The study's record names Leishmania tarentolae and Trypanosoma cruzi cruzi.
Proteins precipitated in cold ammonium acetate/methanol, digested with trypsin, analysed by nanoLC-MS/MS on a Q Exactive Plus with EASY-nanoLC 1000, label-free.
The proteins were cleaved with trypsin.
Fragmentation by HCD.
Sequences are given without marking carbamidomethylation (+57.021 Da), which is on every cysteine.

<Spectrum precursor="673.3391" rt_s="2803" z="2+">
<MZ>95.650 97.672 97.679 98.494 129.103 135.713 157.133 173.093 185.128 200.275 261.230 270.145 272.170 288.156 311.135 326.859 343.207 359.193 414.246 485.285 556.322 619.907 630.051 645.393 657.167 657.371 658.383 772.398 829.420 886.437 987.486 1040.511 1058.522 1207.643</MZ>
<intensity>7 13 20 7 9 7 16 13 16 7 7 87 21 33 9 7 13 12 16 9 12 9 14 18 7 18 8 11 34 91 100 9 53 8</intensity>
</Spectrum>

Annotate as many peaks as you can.
internal-IA-CO = 157.133 | internal-AT = 173.093 | internal-IA = 185.128 | b(3)-H2O = 270.145 | y(2) = 272.170 | b(3) = 288.156 | y(3) = 343.207 | b(4) = 359.193 | y(4) = 414.246 | y(5) = 485.285 | y(6) = 556.322 | y(7) = 657.371 | y(8) = 772.398 | y(9) = 829.420 | y(10) = 886.437 | y(11) = 987.486 | y(12)-H2O = 1040.511 | y(12) = 1058.522

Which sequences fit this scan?
SSIATGGDTAAAAPR
How sure: 99%

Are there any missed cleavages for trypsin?
Zero missed sites.

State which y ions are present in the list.
y2, y3, y4, y5, y6, y7, y8, y9, y10, y11 and y12.

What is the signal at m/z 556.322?
mz=556.322; ion=y(6); description=the last 6 residues (AAAAPR), charge 1+